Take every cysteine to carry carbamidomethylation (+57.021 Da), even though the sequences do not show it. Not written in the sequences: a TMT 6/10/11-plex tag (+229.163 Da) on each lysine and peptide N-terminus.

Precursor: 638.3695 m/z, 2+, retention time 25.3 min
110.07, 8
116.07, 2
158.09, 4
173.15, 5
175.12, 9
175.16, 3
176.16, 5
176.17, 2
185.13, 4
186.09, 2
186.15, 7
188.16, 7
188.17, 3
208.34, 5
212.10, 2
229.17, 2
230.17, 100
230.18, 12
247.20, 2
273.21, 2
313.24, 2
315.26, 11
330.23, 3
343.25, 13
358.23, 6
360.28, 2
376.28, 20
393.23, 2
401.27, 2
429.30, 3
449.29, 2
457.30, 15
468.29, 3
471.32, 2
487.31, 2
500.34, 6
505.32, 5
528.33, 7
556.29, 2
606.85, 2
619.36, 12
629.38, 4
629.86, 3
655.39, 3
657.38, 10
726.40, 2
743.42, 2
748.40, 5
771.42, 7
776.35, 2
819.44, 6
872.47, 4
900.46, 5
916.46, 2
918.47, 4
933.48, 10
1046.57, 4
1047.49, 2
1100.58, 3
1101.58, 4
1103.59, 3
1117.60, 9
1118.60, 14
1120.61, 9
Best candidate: LNAENEK
Confidence: high
PTMs: only the fixed ones
Molecular formula: C49[13C]8H96N12[15N]2O18
Monoisotopic mass: 1274.7236 Da
Share of listed intensity explained: 60%
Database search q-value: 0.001
Protein match: Autophagy-related protein 16-1 (ATG16L1, Q676U5)
Taxon: Homo sapiens
Neutral mass: 1274.724 Da
Residues whose order the peaks leave open: none
Matched peaks: 230.17 cleaved tag; 315.26 a1; 343.25 b1; 376.28 y1; 429.30 a2; 457.30 b2; 487.31 y2-H2O; 500.34 a3; 505.32 y2; 528.33 b3; 619.36 y3; 629.38 a4; 629.86 precursor-NH3(2+); 657.38 b4; 743.42 a5; 748.40 y4; 771.42 b5; 819.44 y5; 872.47 a6; 900.46 b6; 916.46 y6-NH3; 933.48 y6

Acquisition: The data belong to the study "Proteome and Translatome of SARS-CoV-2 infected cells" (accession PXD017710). The sample was prepared from Homo sapiens. Experimental condition: run type: fraction series; material: cells; fraction: 3. Enzyme: trypsin. MS instrument: Q Exactive HF | fragmentation: HCD.